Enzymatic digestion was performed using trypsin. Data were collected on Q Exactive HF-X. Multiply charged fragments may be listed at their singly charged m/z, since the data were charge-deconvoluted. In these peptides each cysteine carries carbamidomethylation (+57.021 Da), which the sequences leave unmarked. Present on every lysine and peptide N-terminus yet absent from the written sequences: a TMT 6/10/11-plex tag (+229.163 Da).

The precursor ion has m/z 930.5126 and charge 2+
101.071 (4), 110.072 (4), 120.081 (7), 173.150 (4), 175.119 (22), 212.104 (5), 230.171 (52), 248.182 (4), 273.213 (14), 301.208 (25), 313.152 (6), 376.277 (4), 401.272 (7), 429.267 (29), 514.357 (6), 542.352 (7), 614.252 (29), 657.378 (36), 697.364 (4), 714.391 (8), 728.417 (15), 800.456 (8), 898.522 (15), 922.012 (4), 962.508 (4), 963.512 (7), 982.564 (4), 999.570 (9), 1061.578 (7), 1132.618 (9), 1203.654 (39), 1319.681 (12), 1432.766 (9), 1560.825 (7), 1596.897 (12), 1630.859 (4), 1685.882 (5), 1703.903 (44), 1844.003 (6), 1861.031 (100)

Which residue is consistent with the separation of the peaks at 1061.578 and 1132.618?
A residue mass of 71.037, that of alanine (A), matches the observed gap of 71.040.

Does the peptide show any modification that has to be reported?
Modifications to report: none.

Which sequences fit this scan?
AQLDAAVTFGPSQVAR
Certainty: 0.99
Competing matches: none

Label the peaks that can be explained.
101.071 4 imm. Q
110.072 4 ?
120.081 7 imm. F
173.150 4 ?
175.119 22 y1+
212.104 5 ?
230.171 52 cleaved tag
248.182 4 ?
273.213 14 a1+
301.208 25 b1+
313.152 6 int PSQ
376.277 4 ?
401.272 7 a2+
429.267 29 b2+
514.357 6 a3+
542.352 7 b3+
614.252 29 ?
657.378 36 b4+
697.364 4 y7-NH3+
714.391 8 y7+
728.417 15 b5+
800.456 8 ?
898.522 15 b7+
922.012 4 ?
962.508 4 y9+
963.512 7 ?
982.564 4 ?
999.570 9 b8+
1061.578 7 y10+
1132.618 9 y11+
1203.654 39 b10+
1319.681 12 ?
1432.766 9 ?
1560.825 7 ?
1596.897 12 ?
1630.859 4 ?
1685.882 5 ?
1703.903 44 ?
1844.003 6 ?
1861.031 100 ?

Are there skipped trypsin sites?
Zero missed sites.

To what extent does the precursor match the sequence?
The theoretical m/z is 930.5125, which gives an error of +0.1 ppm.

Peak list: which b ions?
b1, b2, b3, b4, b5, b7, b8 and b10.

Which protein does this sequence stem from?
Arylsulfatase A (ARSA, P15289), residues 464 to 479.